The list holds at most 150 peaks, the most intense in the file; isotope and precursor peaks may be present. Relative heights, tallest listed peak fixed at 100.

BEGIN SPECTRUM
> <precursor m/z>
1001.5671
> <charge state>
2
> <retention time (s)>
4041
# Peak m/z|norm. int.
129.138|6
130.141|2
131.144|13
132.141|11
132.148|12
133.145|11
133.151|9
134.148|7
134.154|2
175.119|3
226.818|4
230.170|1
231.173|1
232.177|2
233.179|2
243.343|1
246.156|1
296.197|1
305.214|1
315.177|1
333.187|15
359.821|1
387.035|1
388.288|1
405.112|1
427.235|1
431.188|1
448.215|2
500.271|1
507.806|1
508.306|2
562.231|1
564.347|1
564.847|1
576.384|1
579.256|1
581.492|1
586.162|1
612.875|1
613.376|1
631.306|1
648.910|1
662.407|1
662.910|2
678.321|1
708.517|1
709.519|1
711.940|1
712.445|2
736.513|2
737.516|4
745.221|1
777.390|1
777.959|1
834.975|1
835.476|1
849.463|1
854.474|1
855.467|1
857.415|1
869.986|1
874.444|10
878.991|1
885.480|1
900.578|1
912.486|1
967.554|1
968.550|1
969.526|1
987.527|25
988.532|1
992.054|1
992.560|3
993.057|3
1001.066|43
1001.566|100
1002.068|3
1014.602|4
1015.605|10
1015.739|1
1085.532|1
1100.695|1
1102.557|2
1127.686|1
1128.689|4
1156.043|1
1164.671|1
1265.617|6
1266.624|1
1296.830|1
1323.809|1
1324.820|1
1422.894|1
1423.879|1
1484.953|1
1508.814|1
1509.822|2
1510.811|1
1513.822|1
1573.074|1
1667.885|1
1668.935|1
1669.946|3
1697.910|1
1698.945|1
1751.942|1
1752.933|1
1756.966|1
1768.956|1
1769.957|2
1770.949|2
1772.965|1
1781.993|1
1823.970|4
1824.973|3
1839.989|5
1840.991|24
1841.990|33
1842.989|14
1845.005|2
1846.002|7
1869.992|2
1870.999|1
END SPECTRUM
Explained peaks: 129.14 = tag reporter, 130.14 = tag reporter, 131.14 = tag reporter, 132.14 = tag reporter, 132.15 = tag reporter, 133.15 = tag reporter, 133.15 = tag reporter, 134.15 = tag reporter, 134.15 = tag reporter, 175.12 = y1, 246.16 = y2, 296.20 = int PVV, 305.21 = tag ion, 315.18 = y3-H2O, 333.19 = y3, 427.24 = int PVVM, 431.19 = y4-NH3, 448.22 = y4, 562.23 = y5-NH3, 579.26 = y5, 662.91 = b6++, 678.32 = y6, 709.52 = a1, 712.45 = b7++, 737.52 = b1, 777.39 = y7, 777.96 = b8++, 835.48 = b9++, 857.42 = y8-NH3, 869.99 = b10-H2O++, 874.44 = y8, 878.99 = b10++, 900.58 = b2, 969.53 = y9-H2O, 987.53 = y9, 988.53 = y9 isotope, 992.56 = precursor-H2O++, 993.06 = precursor-H2O++ isotope, 1001.57 = precursor++, 1002.07 = precursor++ isotope, 1015.61 = b3, 1085.53 = y10-NH3, 1100.70 = a4, 1102.56 = y10, 1128.69 = b4, 1265.62 = y11, 1266.62 = y11 isotope, 1324.82 = b6, 1423.88 = b7, 1669.95 = b9, 1756.97 = b10
Proposed sequence: (tmtpro)-K(tmtpro)YDIPVVMDSAR
Assignment confidence: secure, 99%
Molecular formula: C77[13C]14H150N18[15N]4O25S
Error: -0.9 ppm
Intensity explained: 60%
Backbone bonds with an ion: 11 of 11
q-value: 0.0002
Measured neutral mass: 2001.120 Da

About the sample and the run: The peptides result from digestion with trypsin. The instrument used was Orbitrap Fusion Lumos.